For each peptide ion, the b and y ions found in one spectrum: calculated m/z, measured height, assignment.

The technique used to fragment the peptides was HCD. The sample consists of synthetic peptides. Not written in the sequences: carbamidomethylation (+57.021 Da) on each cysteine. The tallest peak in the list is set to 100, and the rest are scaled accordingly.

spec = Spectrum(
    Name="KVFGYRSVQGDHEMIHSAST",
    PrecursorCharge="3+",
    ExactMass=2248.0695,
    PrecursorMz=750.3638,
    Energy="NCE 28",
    peaks=[(120.066,17,"y_1"),(207.098,25,"y_2"),(228.171,17,"b_2"),(502.226,33,"y_5"),(506.729,17,"y_9 2+"),(619.320,33,"b_11 2+"),(687.849,17,"b_12 2+"),(752.371,33,"b_13 2+"),(817.891,42,"b_14 2+"),(874.433,50,"b_15 2+"),(937.926,25,"y_17 2+"),(942.962,67,"b_16 2+"),(1011.460,100,"y_18 2+"),(1012.452,42,"y_9"),(1021.997,17,"b_18 2+"),(1060.995,42,"y_19 2+"),(1237.632,17,"b_11")]
)

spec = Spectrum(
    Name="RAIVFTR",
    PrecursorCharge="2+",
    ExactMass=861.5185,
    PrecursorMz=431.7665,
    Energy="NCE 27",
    peaks=[(175.119,100,"y_1"),(276.167,9,"y_2"),(294.187,5,"b_5 2+"),(341.230,11,"b_3"),(344.711,5,"b_6 2+"),(440.298,47,"b_4"),(522.303,23,"y_4"),(587.366,63,"b_5"),(635.388,40,"y_5"),(688.414,68,"b_6"),(706.425,87,"y_6")]
)

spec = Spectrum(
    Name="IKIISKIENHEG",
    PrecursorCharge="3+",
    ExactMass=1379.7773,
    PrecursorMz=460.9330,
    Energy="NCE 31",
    peaks=[(205.082,5,"y_2"),(242.186,34,"b_2"),(342.141,16,"y_3"),(342.244,1,"b_6 2+"),(349.659,5,"y_6 2+"),(355.270,19,"b_3"),(413.706,13,"y_7 2+"),(456.184,16,"y_4"),(457.222,44,"y_8 2+"),(468.354,3,"b_4"),(513.764,48,"y_9 2+"),(555.386,6,"b_5"),(570.306,100,"y_10 2+"),(585.226,24,"y_5"),(588.859,5,"b_10 2+"),(634.354,46,"y_11 2+"),(683.481,4,"b_6"),(698.310,26,"y_6"),(826.405,8,"y_7"),(913.437,43,"y_8"),(1026.521,10,"y_9"),(1139.605,2,"y_10")]
)

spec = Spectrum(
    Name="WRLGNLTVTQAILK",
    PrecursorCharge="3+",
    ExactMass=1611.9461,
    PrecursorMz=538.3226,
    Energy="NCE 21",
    peaks=[(147.113,7,"y_1"),(260.197,6,"y_2"),(314.172,2,"b_5 2+"),(337.216,14,"y_6 2+"),(370.714,15,"b_6 2+"),(373.281,4,"y_3"),(386.750,18,"y_7 2+"),(421.238,42,"b_7 2+"),(437.274,9,"y_8 2+"),(444.318,7,"y_4"),(470.772,9,"b_8 2+"),(493.816,2,"y_9 2+"),(513.293,3,"b_4"),(521.296,9,"b_9 2+"),(572.377,18,"y_5"),(585.325,3,"b_10 2+"),(620.844,7,"b_11 2+"),(627.336,13,"b_5"),(673.424,100,"y_6"),(677.385,6,"b_12 2+"),(733.928,2,"b_13 2+"),(740.420,27,"b_6"),(772.493,84,"y_7"),(841.468,23,"b_7"),(873.540,23,"y_8"),(940.536,8,"b_8")]
)

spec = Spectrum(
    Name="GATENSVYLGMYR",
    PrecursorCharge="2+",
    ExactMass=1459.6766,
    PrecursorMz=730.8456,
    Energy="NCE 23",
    peaks=[(129.066,2,"b_2"),(175.119,7,"y_1"),(230.114,13,"b_3"),(338.182,19,"y_2"),(359.156,10,"b_4"),(469.223,10,"y_3"),(473.199,8,"b_5"),(526.244,64,"y_4"),(551.771,1,"y_9 2+"),(560.231,9,"b_6"),(616.292,4,"y_10 2+"),(639.328,37,"y_5"),(659.299,12,"b_7"),(666.816,16,"y_11 2+"),(802.392,100,"y_6"),(822.363,6,"b_8"),(901.460,33,"y_7"),(935.447,9,"b_9"),(988.492,32,"y_8"),(992.468,2,"b_10"),(1102.535,40,"y_9"),(1123.509,3,"b_11"),(1231.578,11,"y_10"),(1332.625,2,"y_11")]
)

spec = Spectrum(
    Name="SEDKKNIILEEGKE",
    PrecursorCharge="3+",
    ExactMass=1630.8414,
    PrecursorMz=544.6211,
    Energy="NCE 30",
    peaks=[(148.060,14,"y_1"),(217.082,47,"b_2"),(276.155,7,"y_2"),(332.109,6,"b_3"),(333.177,20,"y_3"),(351.674,3,"b_6 2+"),(352.677,6,"y_6 2+"),(408.217,14,"b_7 2+"),(409.219,6,"y_7 2+"),(462.219,23,"y_4"),(464.759,63,"b_8 2+"),(521.301,10,"b_9 2+"),(522.782,4,"y_9 2+"),(591.262,34,"y_5"),(650.343,6,"b_11 2+"),(650.877,5,"y_11 2+"),(678.854,5,"b_12 2+"),(704.346,79,"y_6"),(708.391,100,"y_12 2+"),(742.901,7,"b_13 2+"),(815.426,24,"b_7"),(817.430,19,"y_7"),(928.510,11,"b_8")]
)

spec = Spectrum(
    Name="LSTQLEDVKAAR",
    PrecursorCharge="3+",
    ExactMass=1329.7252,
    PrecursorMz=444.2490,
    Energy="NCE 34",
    peaks=[(175.119,24,"y_1"),(201.123,30,"b_2"),(223.148,12,"y_4 2+"),(246.156,15,"y_2"),(272.682,52,"y_5 2+"),(317.193,71,"y_3"),(330.195,14,"y_6 2+"),(394.717,18,"y_7 2+"),(430.230,7,"b_4"),(445.288,63,"y_4"),(451.259,50,"y_8 2+"),(507.777,4,"b_9 2+"),(515.288,17,"y_9 2+"),(544.357,58,"y_5"),(565.812,24,"y_10 2+"),(609.328,26,"y_11 2+"),(659.383,63,"y_6"),(788.426,100,"y_7"),(901.510,91,"y_8"),(1029.569,11,"y_9")]
)

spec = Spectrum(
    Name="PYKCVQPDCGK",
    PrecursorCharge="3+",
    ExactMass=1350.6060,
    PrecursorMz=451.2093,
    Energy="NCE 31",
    peaks=[(147.113,9,"y_1"),(195.113,2,"b_3 2+"),(204.134,6,"y_2"),(261.123,6,"b_2"),(275.128,3,"b_4 2+"),(288.626,14,"y_5 2+"),(324.662,5,"b_5 2+"),(364.165,33,"y_3"),(388.692,4,"b_6 2+"),(389.218,3,"b_3"),(479.192,13,"y_4"),(494.731,2,"b_8 2+"),(546.252,11,"y_9 2+"),(549.249,7,"b_4"),(576.245,100,"y_5"),(627.784,13,"y_10 2+"),(648.317,6,"b_5"),(704.303,3,"y_6"),(776.376,3,"b_6"),(803.372,4,"y_7"),(963.402,11,"y_8")]
)

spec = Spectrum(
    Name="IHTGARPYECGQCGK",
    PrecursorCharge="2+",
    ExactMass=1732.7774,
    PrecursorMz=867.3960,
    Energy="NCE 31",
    peaks=[(147.113,13,"y_1"),(204.134,33,"y_2"),(251.150,100,"b_2"),(352.198,22,"b_3"),(364.165,84,"y_3"),(549.245,27,"y_5"),(636.358,39,"b_6"),(685.817,24,"b_12 2+"),(709.276,35,"y_6"),(742.324,57,"y_13 2+"),(765.832,24,"b_13 2+"),(794.343,32,"b_14 2+"),(810.854,96,"y_14 2+"),(838.318,12,"y_7"),(896.474,14,"b_8"),(1025.516,34,"b_9"),(1098.434,32,"y_9"),(1185.547,14,"b_10"),(1242.568,9,"b_11"),(1254.535,15,"y_10"),(1370.627,47,"b_12"),(1382.594,28,"y_12"),(1483.642,69,"y_13"),(1530.658,9,"b_13")]
)